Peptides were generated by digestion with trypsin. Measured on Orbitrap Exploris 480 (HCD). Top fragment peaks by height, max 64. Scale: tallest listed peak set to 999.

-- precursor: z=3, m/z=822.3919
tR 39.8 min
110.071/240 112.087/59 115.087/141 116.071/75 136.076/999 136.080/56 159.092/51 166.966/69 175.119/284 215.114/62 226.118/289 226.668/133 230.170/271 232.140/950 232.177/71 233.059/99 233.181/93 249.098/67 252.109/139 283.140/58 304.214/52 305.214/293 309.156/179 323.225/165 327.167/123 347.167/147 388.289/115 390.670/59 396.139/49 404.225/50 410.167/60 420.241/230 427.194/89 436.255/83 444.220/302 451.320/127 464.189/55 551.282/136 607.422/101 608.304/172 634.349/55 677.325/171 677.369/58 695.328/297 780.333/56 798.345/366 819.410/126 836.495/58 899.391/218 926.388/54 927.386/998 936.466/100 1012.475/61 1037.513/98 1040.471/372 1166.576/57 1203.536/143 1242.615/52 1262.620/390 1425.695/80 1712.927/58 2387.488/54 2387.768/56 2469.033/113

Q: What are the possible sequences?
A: (+304.21)-DMGSCEIYPQTIQHNPN(+0.98)GR
Confidence in the match: confident
Not ruled out: none in contention

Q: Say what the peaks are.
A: 110.07 imm(H); 112.09 imm(R-NH3); 136.08 imm(Y); 175.12 y1; 215.11 y2-NH3; 226.12 int. PQ; 232.14 y2; 233.06 int. CE; 252.11 int. HN; 305.21 intact tag; 309.16 int. PQT-H2O; 327.17 int. PQT; 347.17 y3; 420.24 b1; 427.19 y4-NH3; 444.22 y4; 464.19 int. HNPN(+0.98); 551.28 b2; 608.30 b3; 677.33 b4-H2O; 780.33 b5-H2O; 798.35 b5; 899.39 a6; 927.39 b6; 936.47 y8; 1012.48 a7; 1037.51 y9; 1040.47 b7; 1203.54 b8; 1262.62 y11; 1425.70 y12

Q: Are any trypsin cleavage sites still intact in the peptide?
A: There are none.